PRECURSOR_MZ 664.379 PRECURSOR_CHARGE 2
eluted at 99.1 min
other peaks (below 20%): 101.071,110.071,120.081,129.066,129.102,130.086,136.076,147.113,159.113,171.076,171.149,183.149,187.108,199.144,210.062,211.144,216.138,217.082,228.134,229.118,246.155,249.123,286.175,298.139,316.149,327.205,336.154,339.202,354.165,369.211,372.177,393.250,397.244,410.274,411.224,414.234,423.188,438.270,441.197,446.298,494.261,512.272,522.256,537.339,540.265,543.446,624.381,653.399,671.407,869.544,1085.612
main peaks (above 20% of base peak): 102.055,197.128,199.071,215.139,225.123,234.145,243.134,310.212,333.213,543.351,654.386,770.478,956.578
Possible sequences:
* ELESVVQPIVSK, probability 99%
Elemental formula: C59H102N14O20
Share of listed intensity explained: 81%
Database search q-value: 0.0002
Observed mass: 1326.743 Da
Residues the ladder does not order: E1-L2
Peak labels: imm(Q) 101.071; a1 102.055; y1-H2O 129.102; y1-NH3 130.086; y1 147.113; int(SV-CO) 159.113; int(VV-CO) 171.149; int(PI-CO) 183.149; int(SV) 187.108; int(ES-H2O) 199.071; int(VV) 199.144; int(PI) 211.144; a2 215.139; int(ES) 217.082; b2-H2O 225.123; int(VQ) 228.134; y2 234.145; b2 243.134; int(SVV) 286.175; int(ESV-H2O) 298.139; int(PIV) 310.212; int(ESV) 316.149; y6-H2O^2+ 327.205; y3 333.213; int(QPI) 339.202; b3-H2O 354.165; b3 372.177; int(PIVS) 397.244; int(SVVQ) 414.234; int(VQPI) 438.270; b4-H2O 441.197; y4 446.298; b5-H2O 540.265; y5 543.351; y6-H2O 653.399; y6-NH3 654.386; y6 671.407; y7 770.478; y8 869.544; y9 956.578; y10 1085.612

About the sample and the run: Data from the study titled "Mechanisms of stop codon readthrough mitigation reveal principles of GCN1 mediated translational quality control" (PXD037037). Species listed for the study: Caenorhabditis elegans and Homo sapiens. The proteins underwent trypsin digestion. MS instrument: Q Exactive HF | fragmentation: HCD.